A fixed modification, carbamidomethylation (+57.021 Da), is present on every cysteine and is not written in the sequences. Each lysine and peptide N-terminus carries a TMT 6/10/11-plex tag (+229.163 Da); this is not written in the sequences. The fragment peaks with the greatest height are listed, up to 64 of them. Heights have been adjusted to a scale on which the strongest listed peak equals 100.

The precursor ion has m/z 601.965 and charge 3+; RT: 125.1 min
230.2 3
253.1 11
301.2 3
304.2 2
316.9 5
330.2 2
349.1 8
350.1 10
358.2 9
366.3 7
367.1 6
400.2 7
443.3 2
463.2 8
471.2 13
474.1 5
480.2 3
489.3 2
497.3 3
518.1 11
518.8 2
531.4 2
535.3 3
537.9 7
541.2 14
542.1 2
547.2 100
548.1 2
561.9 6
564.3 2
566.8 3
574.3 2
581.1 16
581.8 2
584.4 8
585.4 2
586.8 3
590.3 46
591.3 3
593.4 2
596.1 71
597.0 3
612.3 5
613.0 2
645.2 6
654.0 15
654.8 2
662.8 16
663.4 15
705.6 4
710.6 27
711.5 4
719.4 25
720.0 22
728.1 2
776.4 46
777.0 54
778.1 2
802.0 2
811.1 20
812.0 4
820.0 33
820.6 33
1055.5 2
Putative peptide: HQHVFDETTLNSF [0.99]
Modified residues: only the fixed ones
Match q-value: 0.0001
Species: Rattus norvegicus
Observed mass: 1802.873 Da
Termini: one end was not made by the enzyme
Ions assigned: [(547.2, "b_12^3"), (596.1, "parent-H2O^3"), (776.4, "b_11^2"), (820.0, "b_12^2"), (719.4, "y_12^2 or b_10^2"), (581.1, "y_5"), (662.8, "b_9^2"), (654.0, "b_9-H2O^2 or b_9-NH3^2"), (518.1, "b_11^3"), (253.1, "y_2"), (350.1, "y_3-NH3"), (349.1, "y_3-H2O"), (561.9, "b_7^2"), (612.3, "b_8^2"), (497.3, "b_6^2"), (480.2, "y_4")]

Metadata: The analysed material came from Rattus norvegicus. Sample conditions: strain: Han Wistar (RjHan:WI); time: 12 weeks on diet; diet: CDAA and CSAA animals mixed in one TMT plex. Proteolysis: trypsin. Fragmentation: CID; instrument: Orbitrap Fusion Lumos. Expect fragment mass errors of up to 0.5 m/z.